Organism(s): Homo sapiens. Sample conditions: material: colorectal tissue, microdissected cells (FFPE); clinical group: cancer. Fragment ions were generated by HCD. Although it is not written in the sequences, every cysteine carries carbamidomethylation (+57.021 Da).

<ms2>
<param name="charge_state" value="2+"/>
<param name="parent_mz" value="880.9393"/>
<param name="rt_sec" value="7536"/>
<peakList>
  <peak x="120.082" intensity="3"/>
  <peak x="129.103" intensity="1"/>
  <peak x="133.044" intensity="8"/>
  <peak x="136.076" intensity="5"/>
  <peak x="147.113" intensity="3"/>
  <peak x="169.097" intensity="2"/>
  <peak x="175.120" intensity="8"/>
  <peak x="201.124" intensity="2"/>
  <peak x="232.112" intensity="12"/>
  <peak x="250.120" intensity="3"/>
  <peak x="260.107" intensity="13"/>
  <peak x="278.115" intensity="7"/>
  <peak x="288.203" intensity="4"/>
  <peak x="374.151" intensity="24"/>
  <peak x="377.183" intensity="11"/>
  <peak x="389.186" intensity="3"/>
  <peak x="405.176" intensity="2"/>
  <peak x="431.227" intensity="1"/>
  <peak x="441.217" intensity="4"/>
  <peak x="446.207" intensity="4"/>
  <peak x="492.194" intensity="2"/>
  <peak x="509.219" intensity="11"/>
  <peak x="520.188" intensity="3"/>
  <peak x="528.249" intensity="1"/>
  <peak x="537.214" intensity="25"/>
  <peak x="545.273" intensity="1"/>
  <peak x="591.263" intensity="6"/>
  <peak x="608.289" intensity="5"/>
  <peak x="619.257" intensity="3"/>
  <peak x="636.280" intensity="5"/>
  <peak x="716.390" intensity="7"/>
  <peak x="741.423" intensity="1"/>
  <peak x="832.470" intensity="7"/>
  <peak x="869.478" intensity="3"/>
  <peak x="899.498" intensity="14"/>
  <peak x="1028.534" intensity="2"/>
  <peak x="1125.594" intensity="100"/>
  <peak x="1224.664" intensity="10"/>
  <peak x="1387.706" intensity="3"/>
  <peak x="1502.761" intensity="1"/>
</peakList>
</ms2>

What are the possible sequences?
* CVNYVPEPENSALLR (99%)

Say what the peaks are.
a1	133.044
imm(Y)	136.076
y1	175.120
a2	232.112
internal NY-CO	250.120
b2	260.107
internal NY	278.115
y2	288.203
b3	374.151
internal VNY	377.183
a4	509.219
b4-NH3	520.188
b4	537.214
a5	608.289
b5-NH3	619.257
b5	636.280
y8	899.498
y9	1028.534
y10	1125.594
y11	1224.664

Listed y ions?
y1, y2, y8, y9, y10 and y11.

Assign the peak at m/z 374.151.
At m/z 374.151 the ion is b3, which denotes the first 3 residues (CVN), charge 1+.